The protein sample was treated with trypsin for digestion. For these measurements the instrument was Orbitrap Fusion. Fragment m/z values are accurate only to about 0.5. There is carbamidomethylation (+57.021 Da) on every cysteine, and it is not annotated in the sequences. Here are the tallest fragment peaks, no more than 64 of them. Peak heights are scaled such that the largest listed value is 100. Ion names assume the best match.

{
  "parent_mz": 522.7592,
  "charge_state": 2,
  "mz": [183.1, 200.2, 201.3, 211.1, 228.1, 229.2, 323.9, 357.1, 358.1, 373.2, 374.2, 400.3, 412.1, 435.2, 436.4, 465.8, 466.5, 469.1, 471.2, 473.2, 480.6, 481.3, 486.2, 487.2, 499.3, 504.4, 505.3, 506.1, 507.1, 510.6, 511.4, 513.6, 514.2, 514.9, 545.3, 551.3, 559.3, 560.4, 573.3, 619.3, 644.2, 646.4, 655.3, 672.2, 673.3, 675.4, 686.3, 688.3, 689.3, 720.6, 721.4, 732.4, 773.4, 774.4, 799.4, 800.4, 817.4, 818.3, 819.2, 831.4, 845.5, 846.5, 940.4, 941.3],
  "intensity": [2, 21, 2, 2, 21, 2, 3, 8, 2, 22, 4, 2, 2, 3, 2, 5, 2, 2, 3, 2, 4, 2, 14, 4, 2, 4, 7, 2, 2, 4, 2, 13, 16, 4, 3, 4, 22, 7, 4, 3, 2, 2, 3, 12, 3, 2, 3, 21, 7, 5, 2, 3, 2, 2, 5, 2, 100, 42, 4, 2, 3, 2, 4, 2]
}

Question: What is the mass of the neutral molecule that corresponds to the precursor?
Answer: The expression (m/z − 1.00728) × 2 evaluates to 1043.504 Da.

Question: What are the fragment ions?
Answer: 373.2 [y3 +PTR], 559.3 [y4 +W], 688.3 [y5 +E], 817.4 [y6 +E], 465.8 [y7++ +I], 228.1 [b2 +NI], 357.1 [b3 +E], 486.2 [b4 +E], 672.2 [b5 +W], 799.4 [y6-H2O], 211.1 [b2-NH3], 469.1 [b4-NH3], 655.3 [b5-NH3], 200.2 [a2], 513.6 [parent-H2O++], 358.1 [b3 13C], 374.2 [y3 13C], 487.2 [b4 13C], 560.4 [y4 13C], 673.3 [b5 13C], 689.3 [y5 13C], 818.3 [y6 13C]

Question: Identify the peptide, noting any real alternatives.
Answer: NIEEWPTR (secure)

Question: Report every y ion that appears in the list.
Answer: y3, y4, y5, y6 and y7.

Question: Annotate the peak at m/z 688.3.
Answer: m/z 688.3 is identified as y5, representing the last 5 residues (EWPTR), charge 1+.

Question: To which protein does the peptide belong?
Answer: L-ascorbate peroxidase (KP509_13G046100, A0A8T2THA0), residues 119 to 126.